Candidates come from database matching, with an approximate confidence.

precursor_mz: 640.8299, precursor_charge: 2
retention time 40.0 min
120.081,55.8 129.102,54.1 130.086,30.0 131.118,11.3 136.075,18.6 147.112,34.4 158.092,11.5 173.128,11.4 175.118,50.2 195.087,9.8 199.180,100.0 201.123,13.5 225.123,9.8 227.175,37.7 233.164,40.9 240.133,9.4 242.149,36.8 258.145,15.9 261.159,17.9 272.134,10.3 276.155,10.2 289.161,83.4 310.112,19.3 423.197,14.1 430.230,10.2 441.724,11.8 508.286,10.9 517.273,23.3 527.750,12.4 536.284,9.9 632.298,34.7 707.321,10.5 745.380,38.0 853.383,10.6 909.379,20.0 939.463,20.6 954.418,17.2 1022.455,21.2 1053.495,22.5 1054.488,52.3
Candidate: IIN[+0.9840]GHLDLDNR [0.99]
Mods: deamidation on N3; Molecular formula: C54H89N17O19; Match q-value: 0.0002; Protein's organism: Mus musculus; Measured neutral mass: 1279.645 Da; Residues the ladder does not order: L8-D9
Annotation: 199.180 a2, 289.161 y2, 1054.488 y9, 175.118 y1, 745.380 y6, 227.175 b2, 632.298 y5, 517.273 y4, 939.463 y8, 310.112 internal N[+0.9840]GH, 423.197 internal IN[+0.9840]GH, 527.750 y9²⁺, 441.724 y7²⁺, 158.092 y1-NH3, 508.286 a5, 272.134 y2-NH3, 536.284 b5, 195.087 internal GH

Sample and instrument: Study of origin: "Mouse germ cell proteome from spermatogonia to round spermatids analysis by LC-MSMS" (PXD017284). Sample source (organism): Mus musculus. The sample: material: male germ cells; fraction: fraction 1. Digestion enzyme: trypsin. Acquired on Q Exactive HF with HCD.